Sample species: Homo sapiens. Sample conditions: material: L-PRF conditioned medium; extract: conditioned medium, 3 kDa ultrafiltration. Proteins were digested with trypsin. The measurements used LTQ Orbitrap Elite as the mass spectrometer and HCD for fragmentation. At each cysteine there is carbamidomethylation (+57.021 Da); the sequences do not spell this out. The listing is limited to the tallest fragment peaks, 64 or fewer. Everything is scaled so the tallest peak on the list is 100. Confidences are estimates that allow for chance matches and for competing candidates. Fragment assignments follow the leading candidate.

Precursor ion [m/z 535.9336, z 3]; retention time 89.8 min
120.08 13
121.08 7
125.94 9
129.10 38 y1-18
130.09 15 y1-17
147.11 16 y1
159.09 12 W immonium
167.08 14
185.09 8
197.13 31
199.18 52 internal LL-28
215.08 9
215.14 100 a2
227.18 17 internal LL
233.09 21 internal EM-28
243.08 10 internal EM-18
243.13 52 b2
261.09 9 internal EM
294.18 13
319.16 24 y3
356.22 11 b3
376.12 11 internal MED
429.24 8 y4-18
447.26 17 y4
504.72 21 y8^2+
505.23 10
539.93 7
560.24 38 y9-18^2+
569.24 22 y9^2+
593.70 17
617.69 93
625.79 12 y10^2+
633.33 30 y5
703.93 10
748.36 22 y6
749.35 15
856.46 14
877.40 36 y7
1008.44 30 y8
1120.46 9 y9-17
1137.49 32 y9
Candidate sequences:
1) ELLIEMEDWKGDK (0.99)
Elemental formula: C71H112N16O24S
Monoisotopic mass: 1604.7756 Da
Share of listed intensity explained: 71%
Cleavages seen: 10 of 12
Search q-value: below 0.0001